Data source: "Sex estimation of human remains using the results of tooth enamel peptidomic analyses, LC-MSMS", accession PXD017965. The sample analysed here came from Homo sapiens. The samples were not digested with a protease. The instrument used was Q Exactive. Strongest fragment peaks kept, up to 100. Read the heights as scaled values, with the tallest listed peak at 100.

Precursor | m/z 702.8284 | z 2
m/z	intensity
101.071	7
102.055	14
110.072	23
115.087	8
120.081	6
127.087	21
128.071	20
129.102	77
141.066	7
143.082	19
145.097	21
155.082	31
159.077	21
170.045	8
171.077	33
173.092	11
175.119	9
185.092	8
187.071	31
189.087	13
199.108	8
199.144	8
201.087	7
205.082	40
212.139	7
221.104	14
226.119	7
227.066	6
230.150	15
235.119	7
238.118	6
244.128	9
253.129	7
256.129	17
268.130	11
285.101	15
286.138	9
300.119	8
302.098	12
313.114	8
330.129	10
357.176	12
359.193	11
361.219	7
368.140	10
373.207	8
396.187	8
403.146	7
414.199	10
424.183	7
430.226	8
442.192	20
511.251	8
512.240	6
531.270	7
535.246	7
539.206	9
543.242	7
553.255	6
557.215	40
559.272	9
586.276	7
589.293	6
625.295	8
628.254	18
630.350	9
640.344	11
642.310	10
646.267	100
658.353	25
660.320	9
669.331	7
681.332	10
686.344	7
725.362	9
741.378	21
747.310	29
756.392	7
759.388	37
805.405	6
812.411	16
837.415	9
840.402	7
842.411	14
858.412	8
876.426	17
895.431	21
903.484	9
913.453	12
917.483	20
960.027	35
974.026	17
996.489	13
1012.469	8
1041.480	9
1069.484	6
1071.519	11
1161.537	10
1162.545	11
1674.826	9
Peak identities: y7 646.267, y2 205.082, b7 759.388, y2-H2O 187.071, y8 747.310, b7-H2O 741.378, int PGTGE 442.192, y7-H2O 628.254, int TPG 256.129, b2 230.150, imm(E) 102.055, b10-H2O 996.489, int GED 302.098, int TPGT 357.176, b9 913.453, b11 1071.519, b3 359.193, int EAE 330.129, b5 559.272, b4 430.226, int TGED 403.146, b2-H2O 212.139, int TPG-H2O 238.118
Matches:
1. TKEAEVTPGTGEDA (confidence 99%)
Molecular formula: C57H93N15O26 | Intensity explained: 32% | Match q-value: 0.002 | Protein: Dentin sialophosphoprotein (DSPP, Q9NZW4) | Taxon: Homo sapiens